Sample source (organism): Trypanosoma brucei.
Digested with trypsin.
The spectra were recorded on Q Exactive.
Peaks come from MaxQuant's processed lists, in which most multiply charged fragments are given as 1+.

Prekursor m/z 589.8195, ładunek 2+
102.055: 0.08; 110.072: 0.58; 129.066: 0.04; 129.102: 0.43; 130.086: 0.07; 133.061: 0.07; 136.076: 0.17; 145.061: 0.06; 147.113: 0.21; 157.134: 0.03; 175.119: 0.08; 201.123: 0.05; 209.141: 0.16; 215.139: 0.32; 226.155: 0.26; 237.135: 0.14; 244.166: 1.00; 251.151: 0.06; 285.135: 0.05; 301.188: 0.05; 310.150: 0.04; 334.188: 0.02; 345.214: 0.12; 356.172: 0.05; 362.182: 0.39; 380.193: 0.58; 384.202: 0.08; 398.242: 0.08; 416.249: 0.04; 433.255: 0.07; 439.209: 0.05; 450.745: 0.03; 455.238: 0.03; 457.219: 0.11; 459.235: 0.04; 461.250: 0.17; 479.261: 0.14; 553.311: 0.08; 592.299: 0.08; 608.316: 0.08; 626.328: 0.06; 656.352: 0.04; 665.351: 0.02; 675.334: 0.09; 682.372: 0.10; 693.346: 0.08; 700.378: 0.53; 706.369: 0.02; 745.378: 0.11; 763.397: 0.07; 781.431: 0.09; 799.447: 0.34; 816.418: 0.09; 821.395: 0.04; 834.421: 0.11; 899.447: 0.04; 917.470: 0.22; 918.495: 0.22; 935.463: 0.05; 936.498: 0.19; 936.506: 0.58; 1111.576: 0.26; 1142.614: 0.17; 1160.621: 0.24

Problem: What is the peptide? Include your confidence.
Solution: EIHVFHATPK
Match probability: 99%
Close rivals: none found

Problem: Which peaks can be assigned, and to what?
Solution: 102.06 a1, 110.07 H immonium, 129.10 y1-18, 130.09 y1-17, 147.11 y1, 209.14 int. HV-28, 215.14 a2, 226.16 y2-18, 237.14 int. HV, 244.17 y2, 251.15 int. IH, 285.14 int. FH, 310.15 int. HAT, 345.21 y3, 356.17 int. FHA, 362.18 b3-18, 380.19 b3, 384.20 int. HVF, 398.24 y4-18, 416.25 y4, 455.24 int. VFHA, 457.22 int. FHAT, 459.24 b8-18^2, 461.25 b4-18, 479.26 b4, 553.31 y5, 608.32 b5-18, 626.33 b5, 682.37 y6-18, 700.38 y6, 745.38 b6-18, 781.43 y7-18, 799.45 y7, 816.42 b7-18, 834.42 b7, 917.47 b8-18, 918.50 y8-18, 936.51 y8

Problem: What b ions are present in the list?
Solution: b3, b4, b5 and b7.

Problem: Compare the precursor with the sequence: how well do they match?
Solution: 0.0 ppm, based on a calculated m/z of 589.8195.